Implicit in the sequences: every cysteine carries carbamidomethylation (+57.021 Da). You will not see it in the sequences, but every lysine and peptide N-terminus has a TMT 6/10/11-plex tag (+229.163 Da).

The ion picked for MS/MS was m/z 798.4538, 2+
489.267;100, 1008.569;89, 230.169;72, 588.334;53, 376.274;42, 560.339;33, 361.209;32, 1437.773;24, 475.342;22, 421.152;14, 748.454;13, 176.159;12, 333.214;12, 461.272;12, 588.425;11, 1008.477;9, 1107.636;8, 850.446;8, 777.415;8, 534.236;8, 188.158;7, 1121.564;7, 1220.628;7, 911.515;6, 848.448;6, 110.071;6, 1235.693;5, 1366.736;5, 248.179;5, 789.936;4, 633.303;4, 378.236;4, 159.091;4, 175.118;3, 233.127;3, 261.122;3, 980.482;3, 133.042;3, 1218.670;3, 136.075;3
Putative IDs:
1. MQVPYCIVK	0.99
Calculated mass: 1594.8981 Da
Share of listed intensity explained: 87%
Bond coverage: 8 of 8
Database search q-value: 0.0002
Taxon: Nematostella vectensis
Peak annotations: 376.27 (y1 +K) | 475.34 (y2 +V) | 588.43 (y3 +I) | 748.45 (y4 +C) | 911.52 (y5 +Y) | 1008.57 (y6 +P) | 1107.64 (y7 +V) | 1235.69 (y8 +Q) | 361.21 (b1 +M) | 489.27 (b2 +Q) | 588.33 (b3 +V) | 848.45 (b5 +PY) | 1008.48 (b6 +C) | 1121.56 (b7 +I) | 1220.63 (b8 +V) | 1218.67 (y8-NH3) | 333.21 (a1) | 461.27 (a2) | 560.34 (a3) | 980.48 (a6) | 789.94 (p-NH3^2) | 233.13 (internal-PY-CO) | 261.12 (internal-PY) | 421.15 (internal-PYC) | 534.24 (internal-PYCI) | 633.30 (internal-PYCIV) | 133.04 (Imm-C(cam)) | 136.08 (Imm-Y) | 230.17 (whole tag)

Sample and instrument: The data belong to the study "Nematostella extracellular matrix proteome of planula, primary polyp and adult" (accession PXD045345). Sample organism: Nematostella vectensis. Recorded for this sample: material: decellularized mesoglea (extracellular matrix). Proteolysis was carried out with trypsin. Recorded on Q Exactive.